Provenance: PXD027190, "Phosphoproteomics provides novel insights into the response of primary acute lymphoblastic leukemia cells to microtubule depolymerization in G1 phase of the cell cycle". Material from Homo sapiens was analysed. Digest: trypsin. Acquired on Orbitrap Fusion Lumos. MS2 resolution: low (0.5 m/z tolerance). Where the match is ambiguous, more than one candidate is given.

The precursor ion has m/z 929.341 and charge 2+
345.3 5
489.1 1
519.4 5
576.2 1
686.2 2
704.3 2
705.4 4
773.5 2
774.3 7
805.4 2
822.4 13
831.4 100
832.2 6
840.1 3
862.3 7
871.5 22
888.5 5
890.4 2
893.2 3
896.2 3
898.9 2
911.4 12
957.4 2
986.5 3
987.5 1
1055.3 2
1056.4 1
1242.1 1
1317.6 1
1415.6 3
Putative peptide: (+229.16)-DGSSQS(+79.97)DS(+79.97)GEEQSR - fairly high
Molecular formula: C61[13C]4H107N20[15N]O38P2; Explained intensity: 27%; Cleavages seen: 5 of 13; Order not fixed by the main ion series: G2-S6, G9-E10, E11-R14
Fragment ions: 345.3 b1, 519.4 y4, 686.2 b5-H2O, 705.4 y6, 773.5 b6-H3PO4, 774.3 y7-H3PO4, 871.5 b6, 888.5 b7-H3PO4, 986.5 b7, 1055.3 b8-H3PO4, 1056.4 y9-H3PO4, 1415.6 y13-H3PO4